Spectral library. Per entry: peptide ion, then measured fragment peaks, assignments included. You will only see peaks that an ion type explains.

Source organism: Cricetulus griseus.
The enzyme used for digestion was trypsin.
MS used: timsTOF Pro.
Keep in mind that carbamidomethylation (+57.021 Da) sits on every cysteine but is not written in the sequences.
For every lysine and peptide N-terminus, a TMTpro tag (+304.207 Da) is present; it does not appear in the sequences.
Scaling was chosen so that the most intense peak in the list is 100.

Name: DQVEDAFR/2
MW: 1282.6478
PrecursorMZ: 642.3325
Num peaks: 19
120.081 84 imm. F
175.119 46 y1
305.166 4 y2-NH3
319.157 12 y5^2+
322.181 4 y2
393.225 24 y3
420.239 6 b1
491.232 5 y4-NH3
508.253 11 y4
548.299 16 b2
647.368 5 b3
736.356 9 y6
776.405 8 b4
846.409 4 y7-H2O
847.408 9 y7-NH3
864.421 31 y7
891.437 18 b5
962.481 10 b6
1283.656 100 precursor
ID confidence: very strong